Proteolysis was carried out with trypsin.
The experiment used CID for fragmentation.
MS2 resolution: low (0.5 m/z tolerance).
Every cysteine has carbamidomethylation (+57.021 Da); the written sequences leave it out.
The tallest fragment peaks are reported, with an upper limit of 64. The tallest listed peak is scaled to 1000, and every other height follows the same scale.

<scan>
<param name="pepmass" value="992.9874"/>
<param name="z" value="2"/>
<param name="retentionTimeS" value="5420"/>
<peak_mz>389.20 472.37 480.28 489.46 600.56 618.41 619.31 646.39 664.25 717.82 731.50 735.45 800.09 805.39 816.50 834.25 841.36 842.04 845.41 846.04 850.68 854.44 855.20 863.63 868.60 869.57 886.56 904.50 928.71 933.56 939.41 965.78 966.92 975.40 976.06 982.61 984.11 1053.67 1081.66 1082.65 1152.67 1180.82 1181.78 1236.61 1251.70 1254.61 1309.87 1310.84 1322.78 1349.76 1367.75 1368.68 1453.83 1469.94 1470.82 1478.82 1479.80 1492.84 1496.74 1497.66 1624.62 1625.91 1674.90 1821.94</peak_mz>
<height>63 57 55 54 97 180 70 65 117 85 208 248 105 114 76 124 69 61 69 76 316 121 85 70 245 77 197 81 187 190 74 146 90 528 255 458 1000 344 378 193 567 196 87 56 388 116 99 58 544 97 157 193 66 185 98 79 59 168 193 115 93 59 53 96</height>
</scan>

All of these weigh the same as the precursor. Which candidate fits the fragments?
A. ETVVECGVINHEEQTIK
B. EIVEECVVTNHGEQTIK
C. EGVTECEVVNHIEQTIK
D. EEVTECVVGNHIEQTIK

C.

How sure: 99%
Ion assignments:
984.11,prec-H2O(2+)
982.61,y8
1081.66,y9
850.68,y14(2+)
735.45,y12(2+)
868.60,y7
731.50,y6
1180.82,y10
1082.65,y9 M+1
1496.74,b13
928.71,y16(2+)
1469.94,y12
618.41,y5
1367.75,b12
1254.61,b11
1497.66,b13 M+1
805.39,b7
800.09,y13(2+)
1309.87,y11
1470.82,y12 M+1
1349.76,b12-H2O
1821.94,b16-NH3
1181.78,y10 M+1
904.50,b8
1478.82,b13-H2O
869.57,y7 M+1
619.31,y5 M+1
863.63,b15(2+)
646.39,y11-H2O(2+)
1310.84,y11 M+1
472.37,y4-NH3
1236.61,b11-H2O
489.46,y4